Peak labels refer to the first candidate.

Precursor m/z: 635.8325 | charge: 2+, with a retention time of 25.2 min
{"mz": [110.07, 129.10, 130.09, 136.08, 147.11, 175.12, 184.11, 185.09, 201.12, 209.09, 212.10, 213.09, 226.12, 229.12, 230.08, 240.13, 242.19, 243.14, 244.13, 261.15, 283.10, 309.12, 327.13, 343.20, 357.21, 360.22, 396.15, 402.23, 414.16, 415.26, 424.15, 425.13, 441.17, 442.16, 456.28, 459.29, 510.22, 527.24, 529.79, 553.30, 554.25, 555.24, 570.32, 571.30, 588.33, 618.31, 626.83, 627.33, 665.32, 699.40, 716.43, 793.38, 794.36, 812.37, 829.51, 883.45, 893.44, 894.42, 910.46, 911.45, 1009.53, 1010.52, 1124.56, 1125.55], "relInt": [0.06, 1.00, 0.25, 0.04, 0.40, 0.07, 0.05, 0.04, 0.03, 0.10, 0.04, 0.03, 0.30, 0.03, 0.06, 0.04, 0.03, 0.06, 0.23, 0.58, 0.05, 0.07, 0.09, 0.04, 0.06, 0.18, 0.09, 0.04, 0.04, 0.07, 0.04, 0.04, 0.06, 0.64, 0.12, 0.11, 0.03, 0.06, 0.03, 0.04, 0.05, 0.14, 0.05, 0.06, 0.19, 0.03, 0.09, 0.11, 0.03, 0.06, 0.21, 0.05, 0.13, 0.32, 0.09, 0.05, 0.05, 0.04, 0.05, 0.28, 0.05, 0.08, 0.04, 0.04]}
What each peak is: y1-H2O (129.10), y1-NH3 (130.09), y1 (147.11), a2 (185.09), y2-NH3 (201.12), b2 (213.09), internal DL (229.12), internal ND (230.08), b3-H2O (309.12), b3 (327.13), a4 (414.16), y7(2+) (415.26), b4-H2O (424.15), b4-NH3 (425.13), b4 (442.16), y4 (459.29), a5 (527.24), y9(2+) (529.79), b5 (555.24), p-H2O(2+) (626.83), p-NH3(2+) (627.33), y6-NH3 (699.40), y6 (716.43), b7-H2O (794.36), b7 (812.37), y7 (829.51), b10 (1124.56), b10 iso1 (1125.55)
Peptide call: [Gln->pyro-Glu]-QTNDLEKQLAK (65%); [Gln->pyro-Glu]-QTNLDKEQLAK (5%)
Neutral mass: 1269.650 Da

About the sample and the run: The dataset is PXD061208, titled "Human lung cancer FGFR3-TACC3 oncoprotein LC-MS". The biological source of the sample is Homo sapiens. Experimental condition: strain: A549; material: cell lysate immunoprecipitate; genotype: FGFR3 overexpression; extract: anti-FLAG immunoprecipitation. The digest was prepared with trypsin. Instrument used: Orbitrap Exploris 480. Fragmentation used: HCD.